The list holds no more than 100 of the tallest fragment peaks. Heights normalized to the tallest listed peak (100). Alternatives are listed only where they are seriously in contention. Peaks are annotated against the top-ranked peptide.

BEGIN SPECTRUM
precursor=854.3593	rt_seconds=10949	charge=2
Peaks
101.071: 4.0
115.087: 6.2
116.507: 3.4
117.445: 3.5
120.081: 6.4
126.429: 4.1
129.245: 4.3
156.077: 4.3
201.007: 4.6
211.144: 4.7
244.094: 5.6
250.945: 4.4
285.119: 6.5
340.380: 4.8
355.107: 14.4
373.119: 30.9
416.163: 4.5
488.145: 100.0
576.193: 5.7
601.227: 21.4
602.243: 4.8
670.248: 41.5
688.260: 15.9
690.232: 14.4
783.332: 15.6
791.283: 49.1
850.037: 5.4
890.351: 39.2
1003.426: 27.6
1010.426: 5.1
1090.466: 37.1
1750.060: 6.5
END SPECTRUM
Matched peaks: y1 (156.077) | y2 (285.119) | y3 (416.163) | y4 (576.193) | y5 (690.232) | y6 (791.283) | y7 (890.351) | y8 (1003.426) | y9 (1090.466) | b3-NH3 (373.119) | b4-NH3 (488.145) | b5-NH3 (601.227) | b6-NH3 (688.260) | QD internal (244.094) | immonium Q (101.071)
First choice: C(+57.02)TQDLSLVTNC(+57.02)MEH
Certainty: very strong
Competing matches: n/a
Mods: carbamidomethylation on C1 and carbamidomethylation on C11 | Elemental formula: C67H110N20O26S3 | Calculated monoisotopic mass: 1706.7062 Da | Protein match: Retinol dehydrogenase 16 (RDH16, O75452) | Residues: 257-270 | Neutral mass: 1706.704 Da | Order not shown by the fragments: C1-L5

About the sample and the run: Taxon: Homo sapiens. The sample: method: Q Exactive, LC-MS/MS. The peptide ions were fragmented by HCD.